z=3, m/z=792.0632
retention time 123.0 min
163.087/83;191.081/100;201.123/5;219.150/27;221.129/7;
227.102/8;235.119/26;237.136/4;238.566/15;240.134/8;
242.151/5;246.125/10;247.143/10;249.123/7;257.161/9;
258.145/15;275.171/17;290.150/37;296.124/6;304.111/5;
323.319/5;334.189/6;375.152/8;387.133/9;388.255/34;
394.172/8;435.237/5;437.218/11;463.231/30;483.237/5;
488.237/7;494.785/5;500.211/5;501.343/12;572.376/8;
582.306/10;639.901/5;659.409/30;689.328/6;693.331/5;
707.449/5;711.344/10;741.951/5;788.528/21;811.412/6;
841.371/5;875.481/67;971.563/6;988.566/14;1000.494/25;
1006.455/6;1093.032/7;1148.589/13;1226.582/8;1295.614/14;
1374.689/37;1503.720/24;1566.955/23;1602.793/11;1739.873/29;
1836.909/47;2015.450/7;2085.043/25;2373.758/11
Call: [+43.0058]-FVFTPHVEPEC[+57.0215]LSESAILQK - 0.90
Modifications: carbamylation on the N-terminus and carbamidomethylation on C11
Elemental formula: C107H164N26O33S
Calculated monoisotopic mass: 2373.1675 Da
Precursor mass error: +0.1 ppm
Bonds covered: 16 of 19
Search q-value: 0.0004
Protein's organism: Rattus norvegicus
Fragment assignments:
m/z 191.081: b1
m/z 163.087: a1
m/z 875.481: y8
m/z 1836.909: y16
m/z 290.150: b2
m/z 1374.689: y12
m/z 388.255: y3
m/z 659.409: y6
m/z 463.231: internal-PHVE
m/z 1739.873: y15
m/z 219.150: internal-VF-CO
m/z 235.119: internal-PH
m/z 1000.494: b8
m/z 2085.043: y18
m/z 1503.720: y13
m/z 275.171: y2
m/z 258.145: y2-NH3
m/z 988.566: y9
m/z 1148.589: y10
m/z 501.343: y4
m/z 437.218: b3
m/z 1602.793: y14
m/z 247.143: internal-VF
m/z 257.161: y2-H2O
m/z 387.133: internal-PEC[+57.0215]
m/z 572.376: y5
m/z 227.102: internal-EP
m/z 375.152: internal-SESA
m/z 1226.582: b10
m/z 249.123: internal-FT
m/z 221.129: internal-FT-CO
m/z 334.189: internal-PHV
m/z 689.328: internal-PHVEPE
m/z 435.237: internal-TPHV
m/z 304.111: internal-SES
m/z 201.123: internal-LS
m/z 242.151: internal-LQ
m/z 483.237: internal-FTPH
m/z 494.785: y9 2+
m/z 237.136: internal-HV

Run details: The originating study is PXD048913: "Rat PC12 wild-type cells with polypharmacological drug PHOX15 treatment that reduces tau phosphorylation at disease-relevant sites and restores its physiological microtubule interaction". The sample analysed here came from Rattus norvegicus. The protease used was trypsin. Mass spectrometer used: Q Exactive.